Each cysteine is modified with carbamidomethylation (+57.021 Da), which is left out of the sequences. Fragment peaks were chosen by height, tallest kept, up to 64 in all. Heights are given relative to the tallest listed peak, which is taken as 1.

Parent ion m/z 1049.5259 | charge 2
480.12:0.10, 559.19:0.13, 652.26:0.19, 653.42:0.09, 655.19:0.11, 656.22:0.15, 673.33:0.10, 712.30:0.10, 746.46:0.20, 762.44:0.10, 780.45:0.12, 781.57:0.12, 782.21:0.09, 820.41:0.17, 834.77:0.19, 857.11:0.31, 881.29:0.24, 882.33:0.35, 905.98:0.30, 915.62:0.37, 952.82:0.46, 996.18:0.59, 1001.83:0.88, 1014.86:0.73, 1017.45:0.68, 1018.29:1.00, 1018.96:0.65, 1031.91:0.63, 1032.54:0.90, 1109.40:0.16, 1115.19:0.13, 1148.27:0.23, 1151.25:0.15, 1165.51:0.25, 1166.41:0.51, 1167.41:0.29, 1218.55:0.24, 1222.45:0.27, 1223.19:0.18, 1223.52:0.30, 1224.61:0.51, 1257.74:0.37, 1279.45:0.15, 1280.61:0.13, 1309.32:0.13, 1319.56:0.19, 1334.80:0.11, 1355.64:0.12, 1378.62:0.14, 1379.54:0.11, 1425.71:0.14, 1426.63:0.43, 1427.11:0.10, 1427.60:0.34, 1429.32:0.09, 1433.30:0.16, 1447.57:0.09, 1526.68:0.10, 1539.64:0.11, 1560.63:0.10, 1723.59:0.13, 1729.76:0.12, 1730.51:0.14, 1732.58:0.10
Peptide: DTQQSIFLGNITQLYDNK
Estimated probability: 90%
Alternative assignments: nothing close
PTMs: none
Chemical formula: C92H144N24O32
Calculated monoisotopic mass: 2097.0378 Da
Error: -0.3 ppm
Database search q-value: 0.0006
Species: Saccharomyces cerevisiae
Residues whose order the peaks leave open: D1-I6, G9-I11, L14-K18
Annotated peaks:
| m/z | ion |
|---|---|
| 652.26 | y5 |
| 780.45 | y6 |
| 881.29 | y7 |
| 1165.51 | y10 |
| 1425.71 | y12 |
| 673.33 | b6 |
| 820.41 | b7 |
| 762.44 | y6-H2O |
| 655.19 | b6-H2O |
| 656.22 | b6-NH3 |
| 653.42 | y5 isotope |

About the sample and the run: Organism: Saccharomyces cerevisiae. Sample details: material: Rad3-protein A immunoprecipitate (TFIIH) from whole-cell extract; medium: CSM minus leucine; extract: IgG pull-down, TEV elution, trypsin digest. Protein cleavage by trypsin. Instrument used: Orbitrap Eclipse. Fragment m/z values are accurate only to about 0.5.